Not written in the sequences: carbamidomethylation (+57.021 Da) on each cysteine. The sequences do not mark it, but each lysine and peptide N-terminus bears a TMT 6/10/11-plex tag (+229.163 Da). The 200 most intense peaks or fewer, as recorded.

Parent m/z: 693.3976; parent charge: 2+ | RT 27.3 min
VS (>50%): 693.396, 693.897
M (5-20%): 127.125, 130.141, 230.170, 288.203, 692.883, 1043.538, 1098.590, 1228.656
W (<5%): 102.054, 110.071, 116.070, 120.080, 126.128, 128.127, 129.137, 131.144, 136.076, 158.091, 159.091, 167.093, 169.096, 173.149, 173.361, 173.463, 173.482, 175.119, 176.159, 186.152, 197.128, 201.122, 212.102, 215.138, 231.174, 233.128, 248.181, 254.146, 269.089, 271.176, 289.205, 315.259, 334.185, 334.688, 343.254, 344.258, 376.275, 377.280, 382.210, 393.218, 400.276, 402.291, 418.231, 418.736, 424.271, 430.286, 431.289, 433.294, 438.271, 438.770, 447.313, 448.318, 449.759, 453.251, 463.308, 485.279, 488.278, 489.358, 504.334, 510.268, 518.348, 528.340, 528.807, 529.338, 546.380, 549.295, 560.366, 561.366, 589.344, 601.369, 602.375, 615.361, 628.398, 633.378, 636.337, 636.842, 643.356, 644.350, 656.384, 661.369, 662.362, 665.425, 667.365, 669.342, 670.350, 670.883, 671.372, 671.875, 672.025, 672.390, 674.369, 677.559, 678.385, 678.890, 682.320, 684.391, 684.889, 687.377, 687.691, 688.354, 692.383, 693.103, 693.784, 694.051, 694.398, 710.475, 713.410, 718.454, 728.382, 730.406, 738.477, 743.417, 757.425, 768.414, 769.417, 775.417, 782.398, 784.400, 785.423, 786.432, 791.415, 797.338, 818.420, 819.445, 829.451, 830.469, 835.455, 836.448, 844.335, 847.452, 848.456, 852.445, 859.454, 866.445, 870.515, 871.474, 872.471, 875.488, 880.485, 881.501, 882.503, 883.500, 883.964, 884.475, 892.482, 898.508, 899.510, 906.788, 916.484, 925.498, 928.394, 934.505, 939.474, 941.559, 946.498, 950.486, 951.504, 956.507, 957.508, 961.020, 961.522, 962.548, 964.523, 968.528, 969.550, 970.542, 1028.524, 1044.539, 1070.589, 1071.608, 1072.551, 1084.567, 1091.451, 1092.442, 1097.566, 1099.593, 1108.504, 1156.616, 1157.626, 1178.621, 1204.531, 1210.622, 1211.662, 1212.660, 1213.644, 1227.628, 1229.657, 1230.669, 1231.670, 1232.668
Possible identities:
* LSPEELAELR (prob. 0.99)
Modified residues: only the fixed ones | Chemical formula: C58[13C]4H105N14[15N]O20 | Error: +3.0 ppm | Intensity explained: 66% | Protein match: RNA helicase (CHLRE_16g676400v5, A0A2K3CVC9)
Fragment annotation:
* 102.054 = imm(E)
* 126.128 = tag reporter
* 127.125 = tag reporter
* 128.127 = tag reporter
* 129.137 = tag reporter
* 130.141 = tag reporter
* 131.144 = tag reporter
* 158.091 = y1-NH3
* 175.119 = y1
* 230.170 = intact tag
* 231.174 = intact tag M+1
* 271.176 = y2-NH3
* 288.203 = y2
* 289.205 = y2 M+1
* 315.259 = a1
* 343.254 = b1
* 344.258 = b1 M+1
* 402.291 = a2
* 430.286 = b2
* 431.289 = b2 M+1
* 488.278 = y4
* 601.369 = y5
* 602.375 = y5 M+1
* 656.384 = b4
* 684.391 = p-H2O^2
* 684.889 = p-H2O^2 M+1
* 693.396 = p^2
* 693.897 = p^2 M+1
* 694.398 = p^2 M+2
* 730.406 = y6
* 785.423 = b5
* 786.432 = b5 M+1
* 859.454 = y7
* 870.515 = a6
* 898.508 = b6
* 899.510 = b6 M+1
* 939.474 = y8-NH3
* 956.507 = y8
* 957.508 = y8 M+1
* 969.550 = b7
* 1043.538 = y9
* 1044.539 = y9 M+1
* 1070.589 = a8
* 1098.590 = b8
* 1099.593 = b8 M+1
* 1211.662 = b9
* 1212.660 = b9 M+1

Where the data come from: The sample under study is from Chlamydomonas reinhardtii. Protein cleavage by trypsin. These are HCD spectra acquired on Orbitrap Fusion.